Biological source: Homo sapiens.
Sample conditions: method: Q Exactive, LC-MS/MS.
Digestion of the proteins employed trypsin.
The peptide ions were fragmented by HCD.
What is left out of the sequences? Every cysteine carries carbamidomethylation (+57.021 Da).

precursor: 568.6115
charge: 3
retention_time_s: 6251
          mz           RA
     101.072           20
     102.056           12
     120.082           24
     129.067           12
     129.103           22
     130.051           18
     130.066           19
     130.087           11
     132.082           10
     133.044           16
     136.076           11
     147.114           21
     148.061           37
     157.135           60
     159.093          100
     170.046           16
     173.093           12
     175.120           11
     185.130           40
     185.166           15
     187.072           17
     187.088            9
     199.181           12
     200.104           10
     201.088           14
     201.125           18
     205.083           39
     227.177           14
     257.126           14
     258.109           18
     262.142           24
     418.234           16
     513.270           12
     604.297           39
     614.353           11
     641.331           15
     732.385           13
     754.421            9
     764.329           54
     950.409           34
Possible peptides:
- ALAEGAQIWCGEGVDK | firm, 99%
Chemical formula: C73H114N20O25S; Calculated mass: 1702.7985 Da; Mass error: +8.3 ppm; Explained intensity: 68%; Bond coverage: 9 of 15; Protein match: 2-aminomuconic semialdehyde dehydrogenase (ALDH8A1, Q9H2A2); Location: 345-360; Protein's organism: Homo sapiens; Precursor neutral mass: 1702.813 Da
Assigned peaks: 101.072: Imm-Q, 102.056: Imm-E, 129.067: int. GA, 129.103: y1-H2O, 130.087: y1-NH3, 133.044: Imm-C(cam), 147.114: y1, 157.135: a2, 159.093: Imm-W, 173.093: int. AE-CO, 185.130: b2, 187.072: int. EG, 200.104: int. AQ, 201.088: int. AE, 257.126: int. GAQ, 258.109: int. AEG, 262.142: y2, 418.234: y4, 513.270: b6, 604.297: y6, 641.331: b7, 754.421: b8, 764.329: y7, 950.409: y8